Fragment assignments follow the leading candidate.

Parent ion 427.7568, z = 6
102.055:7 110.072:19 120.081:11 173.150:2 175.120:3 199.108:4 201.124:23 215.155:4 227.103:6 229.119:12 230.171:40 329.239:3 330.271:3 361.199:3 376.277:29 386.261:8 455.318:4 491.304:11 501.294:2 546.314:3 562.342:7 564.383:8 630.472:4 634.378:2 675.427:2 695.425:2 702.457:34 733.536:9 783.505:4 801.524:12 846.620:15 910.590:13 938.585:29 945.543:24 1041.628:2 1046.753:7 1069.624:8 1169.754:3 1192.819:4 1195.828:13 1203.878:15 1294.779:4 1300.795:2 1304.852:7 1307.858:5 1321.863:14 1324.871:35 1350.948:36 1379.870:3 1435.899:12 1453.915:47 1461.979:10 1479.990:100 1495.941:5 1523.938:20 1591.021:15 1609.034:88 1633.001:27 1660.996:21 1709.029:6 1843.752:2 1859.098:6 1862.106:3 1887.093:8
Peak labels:
| m/z | ion |
|---|---|
| 376.277 | y(1) |
| 491.304 | y(2) |
| 562.342 | y(3) |
| 675.427 | y(4) |
| 702.457 | b(2) |
| 801.524 | b(3) |
| 938.585 | b(4) |
| 1069.624 | b(5) |
| 1523.938 | b(7) |
| 1660.996 | b(8) |
| 1887.093 | b(10) |
| 910.590 | a(4) |
| 1041.628 | a(5) |
| 1495.941 | a(7) |
| 1633.001 | a(8) |
| 1859.098 | a(10) |
| 102.055 | immonium E |
| 110.072 | immonium H |
| 230.171 | whole tag |
Match: [+229.1629]-K[+229.1629]DVHMPK[+229.1629]HPELADK[+229.1629] [almost certain, 99%]
Modified residues: a TMT 6/10/11-plex tag on the N-terminus, a TMT 6/10/11-plex tag on K1, a TMT 6/10/11-plex tag on K7 and a TMT 6/10/11-plex tag on K14
Chemical formula: C104[13C]16H197N25[15N]4O29S
Backbone bonds with an ion: 10 of 13
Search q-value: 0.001
Precursor neutral mass: 2560.497 Da
Order not fixed by the main ion series: K1-D2, P6-K7, P9-E10

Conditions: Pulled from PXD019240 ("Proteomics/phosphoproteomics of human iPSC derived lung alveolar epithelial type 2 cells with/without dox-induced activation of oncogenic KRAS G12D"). Sample: Homo sapiens. Sample conditions: strain: iPSC line with NKX2-1 GFP and SFTPC tdTomato reporters; material: iPSC-derived alveolar epithelial type 2 cells; genotype: doxycycline-inducible KRAS G12D in AAVS1; extract: whole proteome; tmt mix: doxycycline vs vehicle. enzyme=trypsin. For these measurements the instrument was Q Exactive HF-X. Fragment peaks have been charge-reduced to 1+ wherever their charge could be determined.